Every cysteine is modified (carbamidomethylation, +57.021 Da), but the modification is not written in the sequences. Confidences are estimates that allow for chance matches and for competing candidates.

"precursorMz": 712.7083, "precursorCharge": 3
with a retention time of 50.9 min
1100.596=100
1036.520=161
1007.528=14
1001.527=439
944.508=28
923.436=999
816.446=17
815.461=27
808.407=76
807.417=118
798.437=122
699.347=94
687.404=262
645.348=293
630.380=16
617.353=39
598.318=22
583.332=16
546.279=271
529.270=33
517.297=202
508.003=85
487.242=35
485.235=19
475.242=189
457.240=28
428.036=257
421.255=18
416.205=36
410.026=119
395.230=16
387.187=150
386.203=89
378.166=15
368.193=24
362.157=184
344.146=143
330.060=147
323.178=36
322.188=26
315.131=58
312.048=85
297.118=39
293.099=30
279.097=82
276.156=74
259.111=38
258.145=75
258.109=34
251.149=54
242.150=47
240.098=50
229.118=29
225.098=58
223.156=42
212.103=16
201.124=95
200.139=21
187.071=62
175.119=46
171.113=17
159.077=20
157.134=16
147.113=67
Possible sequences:
* SHHIAVYDIVGEQGLLQEK - secure
Molecular formula: C95H150N26O30; Precursor error: +0.9 ppm; Explained intensity: 77%; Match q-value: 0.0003; Precursor neutral mass: 2135.103 Da
Fragment matches: 147.11 [y1], 159.08 [int(GE-CO)], 171.11 [int(AV)], 187.07 [int(GE)], 223.16 [int(HI-CO)], 225.10 [b2], 229.12 [b4-H2O 2+], 240.10 [int(EQ-H2O)], 242.15 [int(LQ)], 251.15 [int(HI)], 258.11 [int(EQ)], 258.15 [y2-H2O], 276.16 [y2], 279.10 [int(YD)], 297.12 [int(GEQ-H2O)], 315.13 [int(GEQ)], 322.19 [int(HIA)], 323.18 [b6 2+], 344.15 [b3-H2O], 362.16 [b3], 378.17 [int(VYD)], 386.20 [y3-H2O], 387.19 [y3-NH3], 421.26 [int(HIAV)], 475.24 [b4], 517.30 [y4], 546.28 [b5], 617.35 [a6], 630.38 [y5], 645.35 [b6], 687.40 [y6], 798.44 [y7-NH3], 808.41 [b7], 815.46 [y7], 923.44 [b8], 944.51 [y8], 1001.53 [y9], 1036.52 [b9], 1100.60 [y10]

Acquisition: Proteins were subjected to digestion with trypsin.